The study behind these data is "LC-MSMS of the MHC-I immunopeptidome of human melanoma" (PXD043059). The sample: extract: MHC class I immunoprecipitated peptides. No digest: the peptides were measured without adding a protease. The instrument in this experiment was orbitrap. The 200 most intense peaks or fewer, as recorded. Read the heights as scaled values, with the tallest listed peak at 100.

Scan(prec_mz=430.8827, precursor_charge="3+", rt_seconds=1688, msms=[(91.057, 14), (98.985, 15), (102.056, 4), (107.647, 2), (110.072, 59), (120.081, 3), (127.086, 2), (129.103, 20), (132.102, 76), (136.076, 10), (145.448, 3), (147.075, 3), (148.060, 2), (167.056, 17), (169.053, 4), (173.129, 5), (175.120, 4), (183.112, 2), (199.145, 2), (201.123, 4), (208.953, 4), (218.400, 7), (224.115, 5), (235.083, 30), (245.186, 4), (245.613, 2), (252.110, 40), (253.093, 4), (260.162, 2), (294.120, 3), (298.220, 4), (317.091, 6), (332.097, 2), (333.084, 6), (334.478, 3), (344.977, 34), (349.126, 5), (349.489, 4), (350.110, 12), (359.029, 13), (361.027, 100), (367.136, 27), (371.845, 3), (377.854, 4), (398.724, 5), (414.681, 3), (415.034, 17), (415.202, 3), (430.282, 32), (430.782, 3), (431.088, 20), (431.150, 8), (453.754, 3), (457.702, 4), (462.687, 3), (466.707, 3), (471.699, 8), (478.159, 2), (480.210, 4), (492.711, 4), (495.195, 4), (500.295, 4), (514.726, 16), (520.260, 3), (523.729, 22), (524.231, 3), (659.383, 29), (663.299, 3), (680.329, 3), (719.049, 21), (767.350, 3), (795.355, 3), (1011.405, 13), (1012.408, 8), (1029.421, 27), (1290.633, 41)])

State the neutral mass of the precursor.
With 1.00728 as the proton mass, (m/z − 1.00728) × 3 = 1289.626 Da.

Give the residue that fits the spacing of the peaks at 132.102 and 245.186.
Delta = 113.084; match: leucine or isoleucine (L/I) (residue mass 113.084).

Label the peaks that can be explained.
- y1, 132.102
- y2, 245.186
- y6, 659.383
- y7 2+, 398.724
- b2, 252.110
- b3, 367.136
- b4, 495.195
- b8 2+, 480.210
- b9 2+, 523.729
- b2-NH3, 235.083
- b3-H2O, 349.126
- b3-NH3, 350.110
- b7-NH3 2+, 414.681
- b8-NH3 2+, 471.699
- b9-NH3, 1029.421
- b9-H2O 2+, 514.726
- a2, 224.115
- prec, 1290.633
- internal SL-CO, 173.129
- internal SL-H2O, 183.112
- internal SL, 201.123
- internal HD, 253.093
- internal GRNS, 415.202
- H immonium, 110.072
- b9 2+ M+1, 524.231

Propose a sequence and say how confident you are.
NHDQHGRNSLL, probability 99%

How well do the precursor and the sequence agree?
m/z (calc) = 430.8814; error = +2.9 ppm.

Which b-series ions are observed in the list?
b2, b3, b4, b8 and b9.